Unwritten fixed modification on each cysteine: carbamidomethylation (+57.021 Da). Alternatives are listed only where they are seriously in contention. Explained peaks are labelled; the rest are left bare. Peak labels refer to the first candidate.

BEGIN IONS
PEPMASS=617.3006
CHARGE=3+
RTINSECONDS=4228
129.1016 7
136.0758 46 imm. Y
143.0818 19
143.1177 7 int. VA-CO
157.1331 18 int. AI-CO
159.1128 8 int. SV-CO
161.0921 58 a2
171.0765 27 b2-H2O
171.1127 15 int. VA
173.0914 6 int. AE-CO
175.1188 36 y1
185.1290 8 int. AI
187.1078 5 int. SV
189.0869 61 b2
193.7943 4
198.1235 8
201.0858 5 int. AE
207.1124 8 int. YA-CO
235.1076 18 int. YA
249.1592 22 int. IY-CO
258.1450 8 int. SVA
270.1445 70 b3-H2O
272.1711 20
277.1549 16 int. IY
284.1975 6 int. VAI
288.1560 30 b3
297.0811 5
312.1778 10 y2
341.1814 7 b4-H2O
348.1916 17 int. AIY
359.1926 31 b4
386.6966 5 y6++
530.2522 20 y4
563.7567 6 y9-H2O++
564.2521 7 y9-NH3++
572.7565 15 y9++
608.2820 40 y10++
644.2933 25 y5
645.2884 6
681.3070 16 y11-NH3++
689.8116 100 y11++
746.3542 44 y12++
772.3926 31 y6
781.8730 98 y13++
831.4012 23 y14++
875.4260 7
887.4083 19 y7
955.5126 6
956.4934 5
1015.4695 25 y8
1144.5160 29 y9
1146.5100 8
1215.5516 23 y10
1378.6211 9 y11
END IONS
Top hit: TSVAIYAEQDKNSMHR
Posterior probability: 99%
Alternative assignments: none found
PTMs: none | Molecular formula: C77H124N24O27S | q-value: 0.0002 | Source protein: Pyruvate carboxylase 1 (pyc-1, O17732) | Residues: 57-72 | Species: Caenorhabditis elegans | Measured neutral mass: 1848.880 Da | Order not fixed by the main ion series: T1-S2, S13-M14

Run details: The sample was obtained from Caenorhabditis elegans. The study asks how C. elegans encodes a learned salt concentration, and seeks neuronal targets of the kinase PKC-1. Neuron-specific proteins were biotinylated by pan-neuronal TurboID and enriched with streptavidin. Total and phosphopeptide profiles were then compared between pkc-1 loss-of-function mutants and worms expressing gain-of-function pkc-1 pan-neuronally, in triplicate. Protein cleavage by trypsin. Spectra were acquired by HCD fragmentation; the instrument was Q Exactive HF.